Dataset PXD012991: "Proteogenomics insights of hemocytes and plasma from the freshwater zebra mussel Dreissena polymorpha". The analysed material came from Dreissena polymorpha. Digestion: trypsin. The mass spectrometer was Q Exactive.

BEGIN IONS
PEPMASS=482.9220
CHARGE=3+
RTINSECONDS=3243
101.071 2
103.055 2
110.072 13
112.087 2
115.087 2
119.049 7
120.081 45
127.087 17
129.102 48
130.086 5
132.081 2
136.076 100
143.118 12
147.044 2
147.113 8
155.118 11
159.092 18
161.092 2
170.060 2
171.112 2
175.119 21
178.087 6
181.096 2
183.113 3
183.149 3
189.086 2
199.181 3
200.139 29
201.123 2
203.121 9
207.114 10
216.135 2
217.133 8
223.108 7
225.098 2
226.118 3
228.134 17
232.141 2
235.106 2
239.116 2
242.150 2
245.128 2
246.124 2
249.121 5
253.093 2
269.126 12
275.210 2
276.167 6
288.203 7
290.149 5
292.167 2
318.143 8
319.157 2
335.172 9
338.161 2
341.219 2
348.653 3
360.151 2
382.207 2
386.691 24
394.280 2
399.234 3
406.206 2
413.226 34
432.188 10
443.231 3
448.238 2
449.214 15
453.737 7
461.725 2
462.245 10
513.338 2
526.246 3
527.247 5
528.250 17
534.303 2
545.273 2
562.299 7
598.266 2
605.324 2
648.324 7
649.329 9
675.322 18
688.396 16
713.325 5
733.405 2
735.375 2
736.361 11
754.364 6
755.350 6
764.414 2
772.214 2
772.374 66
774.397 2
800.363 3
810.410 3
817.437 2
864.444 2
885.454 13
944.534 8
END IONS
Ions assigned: imm(H) 110.072; imm(R-17) 112.087; imm(F) 120.081; imm(Y) 136.076; y1 175.119; int. NI-28 200.139; y3^2 207.114; int. PF-28 217.133; int. DH-28 225.098; int. NI 228.134; int. HT 239.116; int. PF 245.128; int. DH 253.093; y2 276.167; b2-17 318.143; b2 335.172; y5^2 338.161; int. NIL 341.219; y6^2 386.691; int. K(carb)NI 399.234; y3 413.226; b3-17 432.188; y7^2 443.231; b3 449.214; y4 528.250; a4 534.303; b4-17 545.273; b4 562.299; int. PFDHT 598.266; y5 675.322; y6-18 754.364; y6-17 755.350; y6 772.374; y7 885.454
Suggested sequence: YK(carb)NILPFDHTR
Confidence: 75%
Not ruled out: (carb)-YKNILPFDHTR 15%
Positional isomers that this scan does not fully resolve.
Source protein: protein-tyrosine-phosphatase (DPMN_168460, A0A9D4IZN8); Precursor neutral mass: 1445.744 Da